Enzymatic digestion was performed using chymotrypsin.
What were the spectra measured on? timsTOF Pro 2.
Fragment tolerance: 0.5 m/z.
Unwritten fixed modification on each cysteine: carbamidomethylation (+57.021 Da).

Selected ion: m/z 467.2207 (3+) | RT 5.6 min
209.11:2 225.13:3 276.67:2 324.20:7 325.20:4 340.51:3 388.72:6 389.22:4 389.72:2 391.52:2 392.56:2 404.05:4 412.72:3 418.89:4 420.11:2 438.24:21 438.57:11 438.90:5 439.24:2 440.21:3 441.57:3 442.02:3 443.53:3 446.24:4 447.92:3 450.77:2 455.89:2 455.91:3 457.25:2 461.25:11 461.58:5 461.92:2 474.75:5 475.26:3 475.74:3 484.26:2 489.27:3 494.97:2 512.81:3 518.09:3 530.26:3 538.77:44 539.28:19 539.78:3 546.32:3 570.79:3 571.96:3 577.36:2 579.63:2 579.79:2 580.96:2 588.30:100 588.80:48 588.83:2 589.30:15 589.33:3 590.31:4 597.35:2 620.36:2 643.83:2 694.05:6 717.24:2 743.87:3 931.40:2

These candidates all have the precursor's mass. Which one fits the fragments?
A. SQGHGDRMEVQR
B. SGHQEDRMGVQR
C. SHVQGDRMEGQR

Result: C, SHVQGDRMEGQR.

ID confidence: 99%
Annotation: y4 at 489.27, y5 at 620.36, y9^2 at 538.77, y10^2 at 588.30, y11^3 at 438.57, b2 at 225.13, b3 at 324.20, p-18^3 at 461.25